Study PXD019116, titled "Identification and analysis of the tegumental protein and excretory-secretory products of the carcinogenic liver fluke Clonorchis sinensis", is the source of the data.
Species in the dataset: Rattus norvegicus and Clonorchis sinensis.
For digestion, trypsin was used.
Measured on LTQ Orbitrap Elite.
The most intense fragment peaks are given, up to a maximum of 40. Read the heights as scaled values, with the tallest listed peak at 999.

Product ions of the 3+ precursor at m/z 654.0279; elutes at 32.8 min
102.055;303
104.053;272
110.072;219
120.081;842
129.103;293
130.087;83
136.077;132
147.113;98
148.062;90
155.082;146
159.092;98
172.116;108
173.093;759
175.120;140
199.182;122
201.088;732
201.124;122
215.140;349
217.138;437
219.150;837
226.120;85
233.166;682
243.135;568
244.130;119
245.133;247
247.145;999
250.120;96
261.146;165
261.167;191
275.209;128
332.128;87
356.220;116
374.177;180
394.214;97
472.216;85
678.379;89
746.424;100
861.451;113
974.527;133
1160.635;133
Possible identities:
* AEMLELLSVLDKNNDKK | confident, 99%
PTMs: none
Explained intensity: 35%
Cleavages seen: 8 of 16
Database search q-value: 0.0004
Taxon: Clonorchis sinensis
Fragment ions:
102.055;303 <immonium E>
104.053;272 <immonium M>
110.072;219 <n/a>
120.081;842 <n/a>
129.103;293 <y1-H2O>
130.087;83 <y1-NH3>
136.077;132 <n/a>
147.113;98 <y1>
148.062;90 <n/a>
155.082;146 <n/a>
159.092;98 <n/a>
172.116;108 <n/a>
173.093;759 <a2>
175.120;140 <n/a>
199.182;122 <n/a>
201.088;732 <b2>
201.124;122 <n/a>
215.140;349 <n/a>
217.138;437 <n/a>
219.150;837 <n/a>
226.120;85 <n/a>
233.166;682 <n/a>
243.135;568 <n/a>
244.130;119 <y4-NH3²⁺>
245.133;247 <n/a>
247.145;999 <n/a>
250.120;96 <n/a>
261.146;165 <n/a>
261.167;191 <n/a>
275.209;128 <y2>
332.128;87 <b3>
356.220;116 <internal LEL>
374.177;180 <internal EML>
394.214;97 <n/a>
472.216;85 <internal DKNN>
678.379;89 <n/a>
746.424;100 <y6>
861.451;113 <y7>
974.527;133 <y8>
1160.635;133 <y10>